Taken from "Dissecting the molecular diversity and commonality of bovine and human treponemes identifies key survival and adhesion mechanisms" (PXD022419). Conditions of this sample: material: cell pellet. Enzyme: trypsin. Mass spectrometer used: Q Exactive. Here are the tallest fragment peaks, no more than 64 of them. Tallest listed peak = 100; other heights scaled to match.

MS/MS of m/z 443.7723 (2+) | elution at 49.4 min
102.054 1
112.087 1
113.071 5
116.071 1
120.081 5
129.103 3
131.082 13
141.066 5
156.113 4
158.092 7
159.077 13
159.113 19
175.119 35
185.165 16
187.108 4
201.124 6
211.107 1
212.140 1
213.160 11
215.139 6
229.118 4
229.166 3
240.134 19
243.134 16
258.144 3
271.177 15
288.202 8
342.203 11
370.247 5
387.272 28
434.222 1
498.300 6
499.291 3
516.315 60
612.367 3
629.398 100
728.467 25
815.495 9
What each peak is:
m/z 175.119: y1
m/z 288.202: y2
m/z 387.272: y3
m/z 516.315: y4
m/z 629.398: y5
m/z 728.467: y6
m/z 815.495: y7
m/z 159.077: b2
m/z 258.144: b3
m/z 158.092: y1-NH3
m/z 271.177: y2-NH3
m/z 370.247: y3-NH3
m/z 498.300: y4-H2O
m/z 499.291: y4-NH3
m/z 612.367: y5-NH3
m/z 141.066: b2-H2O
m/z 240.134: b3-H2O
m/z 131.082: a2
m/z 159.113: internal SV-CO
m/z 185.165: internal VL-CO
m/z 187.108: internal SV
m/z 201.124: internal EV-CO
m/z 211.107: internal EV-H2O
m/z 213.160: internal VL
m/z 215.139: internal LE-CO
m/z 229.118: internal EV
m/z 243.134: internal LE
m/z 342.203: internal VLE
m/z 102.054: imm E
m/z 112.087: imm R-NH3
Call: ASVLEVLR (0.99)
Elemental formula: C39H71N11O12; Theoretical neutral mass: 885.5284 Da; Precursor error: +1.9 ppm; Order not fixed by the main ion series: none